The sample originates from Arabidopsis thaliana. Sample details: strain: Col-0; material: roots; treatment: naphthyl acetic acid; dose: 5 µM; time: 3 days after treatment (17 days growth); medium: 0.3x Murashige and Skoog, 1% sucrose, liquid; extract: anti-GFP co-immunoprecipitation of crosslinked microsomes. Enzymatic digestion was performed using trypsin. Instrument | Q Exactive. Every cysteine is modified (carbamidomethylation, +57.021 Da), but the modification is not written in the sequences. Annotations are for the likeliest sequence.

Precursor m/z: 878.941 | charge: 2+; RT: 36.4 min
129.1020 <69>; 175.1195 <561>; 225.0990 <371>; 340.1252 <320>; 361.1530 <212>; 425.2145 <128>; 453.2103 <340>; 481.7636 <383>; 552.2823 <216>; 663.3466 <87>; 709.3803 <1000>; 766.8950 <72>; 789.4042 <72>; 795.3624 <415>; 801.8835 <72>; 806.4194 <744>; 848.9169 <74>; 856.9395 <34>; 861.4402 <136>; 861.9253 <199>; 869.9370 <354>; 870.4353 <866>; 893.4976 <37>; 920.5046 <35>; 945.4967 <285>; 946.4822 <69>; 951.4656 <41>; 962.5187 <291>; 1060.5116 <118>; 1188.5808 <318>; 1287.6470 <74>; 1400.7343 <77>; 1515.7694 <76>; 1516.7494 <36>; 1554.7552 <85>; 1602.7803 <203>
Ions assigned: y1 at 175.1195; y7 at 806.4194; y8 at 962.5187; y8++ at 481.7636; y12++ at 709.3803; y13++ at 766.8950; b2 at 225.0990; b3 at 340.1252; b4 at 453.2103; b5 at 552.2823; b7 at 795.3624; b8 at 951.4656; y8-NH3 at 945.4967; y9-NH3 at 1060.5116; y10-NH3 at 1188.5808; y11-NH3 at 1287.6470; y12-NH3 at 1400.7343; y13-NH3 at 1515.7694; y14-NH3 at 1602.7803; a4 at 425.2145; parent-H2O++ at 869.9370; parent-NH3++ at 870.4353
Top candidate: HSDLVQDRPSTAQFR
Estimated confidence: almost certain, 99%
Next best: none in contention
Mods: none
Formula: C74H117N25O25
Calculated mass: 1755.8652 Da
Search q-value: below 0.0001
Measured neutral mass: 1755.867 Da
Order not shown by the fragments: H1-S2, Q6-D7, P9-F14